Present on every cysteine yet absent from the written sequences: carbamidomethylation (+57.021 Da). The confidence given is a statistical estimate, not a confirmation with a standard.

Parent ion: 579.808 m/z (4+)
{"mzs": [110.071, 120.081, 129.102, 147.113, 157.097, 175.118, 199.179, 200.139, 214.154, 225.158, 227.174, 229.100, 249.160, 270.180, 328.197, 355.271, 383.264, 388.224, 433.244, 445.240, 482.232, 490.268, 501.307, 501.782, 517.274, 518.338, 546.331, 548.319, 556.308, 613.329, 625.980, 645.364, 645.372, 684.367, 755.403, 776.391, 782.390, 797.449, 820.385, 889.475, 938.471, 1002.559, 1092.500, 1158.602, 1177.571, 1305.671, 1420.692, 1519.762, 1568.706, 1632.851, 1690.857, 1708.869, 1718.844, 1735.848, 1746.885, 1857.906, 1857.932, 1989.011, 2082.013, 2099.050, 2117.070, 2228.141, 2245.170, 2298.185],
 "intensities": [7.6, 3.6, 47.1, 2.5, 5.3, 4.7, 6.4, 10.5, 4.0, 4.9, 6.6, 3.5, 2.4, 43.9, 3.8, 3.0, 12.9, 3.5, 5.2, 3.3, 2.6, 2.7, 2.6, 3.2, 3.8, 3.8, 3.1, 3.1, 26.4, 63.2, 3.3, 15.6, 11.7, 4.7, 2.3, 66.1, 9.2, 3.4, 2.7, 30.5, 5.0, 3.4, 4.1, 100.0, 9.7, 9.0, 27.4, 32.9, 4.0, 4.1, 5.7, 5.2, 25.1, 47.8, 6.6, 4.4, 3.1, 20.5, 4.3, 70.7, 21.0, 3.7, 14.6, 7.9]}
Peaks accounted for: y1+ +R at 175.118 | y4+ +ENV at 517.274 | y6+ +HQ at 782.390 | y9+ +TFF at 1177.571 | y10+ +K at 1305.671 | y11+ +D at 1420.692 | y12+ +V at 1519.762 | y13+ +I at 1632.851 | y14+ +N at 1746.885 | y15++ +E at 938.471 | y15+++ at 625.980 | y16+ +I at 1989.011 | y17+ +Q at 2117.070 | y18+ +K at 2245.170 | b2+ +AK at 200.139 | b3+ +Q at 328.197 | b6+ +IEN at 684.367 | b7+ +I at 797.449 | y15-H2O+ at 1857.932 | y17-H2O+ at 2099.050 | y18-NH3+ at 2228.141 | precursor++ at 1158.602 | H immonium at 110.071 | F immonium at 120.081
Top candidate: AKQIENIVDKTFFHQENVR
Est. probability: 99%
Mods: none
Elemental formula: C103H162N30O31
Bonds covered: 13 of 18
Protein match: Large subunit GTPase 1 homolog (LSG1, Q9H089)
Position in protein: 585-603
Measured neutral mass: 2315.203 Da
Order not fixed by the main ion series: T11-F13, H14-Q15, E16-V18

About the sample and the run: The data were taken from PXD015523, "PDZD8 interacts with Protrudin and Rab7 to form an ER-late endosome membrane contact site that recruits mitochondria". The sample analysed here came from Homo sapiens. Sample conditions: strain: HCT116; material: cells; treatment: DSP crosslinking; extract: immunoprecipitation, on-bead tryptic digest. Peptides were generated by digestion with trypsin. Instrument for these spectra: Q Exactive Plus. The peak lists were processed by MaxQuant, which moves fragments of known charge to their 1+ m/z.